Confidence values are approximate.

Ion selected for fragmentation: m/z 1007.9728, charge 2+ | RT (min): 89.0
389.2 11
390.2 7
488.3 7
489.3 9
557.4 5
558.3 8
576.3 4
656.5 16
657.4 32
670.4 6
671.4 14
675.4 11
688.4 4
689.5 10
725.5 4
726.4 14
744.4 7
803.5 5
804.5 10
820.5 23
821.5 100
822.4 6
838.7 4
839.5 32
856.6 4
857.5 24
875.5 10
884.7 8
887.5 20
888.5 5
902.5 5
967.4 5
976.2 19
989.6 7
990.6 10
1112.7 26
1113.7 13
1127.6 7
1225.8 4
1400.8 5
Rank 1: VQDGTLC(cam)QPGAPDIC(cam)VAGR via the M+1 peak (weak)
Measured neutral mass: 2013.931 Da (M+1 peak)
Identified fragments: 675.4: y6, 887.5: y8 +PD, 1112.7: y11 +PGA, 1400.8: y13 +C(cam)Q, 902.5: b8, 1127.6: b11 +PGA, 657.4: y6-H2O, 888.5: y8 M+1, 1113.7: y11 M+1

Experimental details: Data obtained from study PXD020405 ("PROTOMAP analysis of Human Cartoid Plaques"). Origin (species): Homo sapiens. Proteins were cut into peptides with trypsin. Fragmented by CID. Fragment m/z values are accurate only to about 0.5.